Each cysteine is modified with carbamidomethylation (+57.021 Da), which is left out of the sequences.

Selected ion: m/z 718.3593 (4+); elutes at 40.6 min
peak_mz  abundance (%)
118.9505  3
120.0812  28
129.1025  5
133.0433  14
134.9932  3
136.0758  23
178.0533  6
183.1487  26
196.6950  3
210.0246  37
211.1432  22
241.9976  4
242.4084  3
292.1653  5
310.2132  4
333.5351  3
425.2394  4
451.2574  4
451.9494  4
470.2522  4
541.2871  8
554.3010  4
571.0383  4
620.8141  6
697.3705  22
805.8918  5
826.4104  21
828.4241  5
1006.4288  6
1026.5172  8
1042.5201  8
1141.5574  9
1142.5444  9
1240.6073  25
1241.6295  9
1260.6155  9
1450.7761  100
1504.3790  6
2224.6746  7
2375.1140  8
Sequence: YKVYPIYDFACPIVDSIEGVTHAGR, probability 0.99
Modified residues: only the fixed ones; Formula: C132H196N32O38S; Monoisotopic mass: 2869.4109 Da; Precursor mass error: -1.0 ppm; Organism: Acanthamoeba castellanii; Residues the ladder does not order: Y1-K2, V3-Y4, P5-D8, F9-A10, P12-I13, G19-V20, T21-R25
Fragment annotation: 120.0812: Imm-F, 133.0433: Imm-C(cam), 136.0758: Imm-Y, 183.1487: internal PI-CO, 211.1432: internal PI, 292.1653: b2, 310.2132: internal PIV, 425.2394: internal PIVD, 470.2522: y9^2+, 541.2871: y5, 554.3010: b4, 620.8141: y12^2+, 697.3705: y7, 805.8918: y15^2+, 826.4104: y8, 1026.5172: y10, 1042.5201: b8, 1141.5574: y11, 1240.6073: y12, 1260.6155: b10, 1450.7761: y14

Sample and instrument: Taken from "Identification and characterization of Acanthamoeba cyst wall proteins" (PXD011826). Material from Acanthamoeba castellanii str. Neff was analysed. Experimental condition: strain: Neff; material: purified mature cyst walls. Protease used: trypsin.